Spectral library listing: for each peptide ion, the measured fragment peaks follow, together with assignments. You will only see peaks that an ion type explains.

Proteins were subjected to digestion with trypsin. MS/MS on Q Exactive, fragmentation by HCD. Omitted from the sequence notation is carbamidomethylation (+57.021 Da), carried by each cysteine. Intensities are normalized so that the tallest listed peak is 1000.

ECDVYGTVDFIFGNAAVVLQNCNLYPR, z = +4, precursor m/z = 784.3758
peak 215.10 I=245 = internal DV
peak 243.11 I=212 = internal QN
peak 272.07 I=271 = b2-H2O
peak 272.17 I=1000 = y2
peak 314.14 I=221 = internal GNAA
peak 319.14 I=287 = internal FGN
peak 387.10 I=596 = b3-H2O
peak 405.11 I=248 = b3
peak 435.23 I=597 = y3
peak 486.17 I=352 = b4-H2O
peak 504.18 I=185 = b4
peak 662.37 I=307 = y5
peak 807.30 I=279 = b7-H2O
peak 822.40 I=264 = y6
peak 906.36 I=252 = b8-H2O
peak 924.37 I=223 = b8
peak 936.43 I=848 = y7
peak 1039.41 I=354 = b9
peak 1064.49 I=639 = y8
peak 1065.49 I=708 = y8 isotope
peak 1168.44 I=263 = b10-H2O
peak 1177.58 I=673 = y9
peak 1259.61 I=220 = y10-NH3
peak 1276.65 I=865 = y10
peak 1375.72 I=289 = y11
peak 1376.72 I=341 = y11 isotope
Confidence: 99%

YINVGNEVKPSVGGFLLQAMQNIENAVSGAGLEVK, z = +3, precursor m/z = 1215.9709
peak 260.11 I=57 = internal MQ
peak 277.16 I=151 = b2
peak 300.16 I=62 = internal GLE
peak 301.12 I=62 = internal GNE
peak 313.19 I=65 = internal KPS
peak 331.14 I=63 = internal QAM
peak 357.22 I=176 = y3-H2O
peak 375.22 I=139 = y3
peak 391.20 I=420 = b3
peak 400.18 I=104 = internal VGNE
peak 462.27 I=114 = a4
peak 488.31 I=97 = y4
peak 490.27 I=121 = b4
peak 545.33 I=478 = y5
peak 616.37 I=134 = y6
peak 673.39 I=495 = y7
peak 742.41 I=61 = y8-H2O
peak 760.42 I=1000 = y8
peak 773.34 I=109 = b7-NH3
peak 790.37 I=133 = b7
peak 859.49 I=412 = y9
peak 872.41 I=187 = b8-NH3
peak 889.44 I=163 = b8
peak 930.53 I=245 = y10
peak 994.04 I=105 = b19^2+
peak 1017.54 I=87 = b9
peak 1044.57 I=404 = y11
peak 1155.60 I=111 = y12-H2O
peak 1156.60 I=143 = y12-H2O isotope
peak 1173.61 I=695 = y12
peak 1286.70 I=284 = y13
peak 1300.70 I=102 = b12
peak 1383.72 I=76 = y14-NH3
peak 1400.74 I=396 = y14
peak 1511.79 I=206 = y15-NH3
peak 1528.80 I=189 = y15
peak 1561.80 I=71 = b15
peak 1659.85 I=192 = y16
peak 1674.89 I=93 = b16
peak 1730.88 I=174 = y17
peak 1787.97 I=96 = b17
peak 1841.92 I=59 = y18-NH3
peak 1858.94 I=62 = y18
peak 1916.04 I=60 = b18
peak 1917.03 I=79 = b18 isotope
Confidence: 99%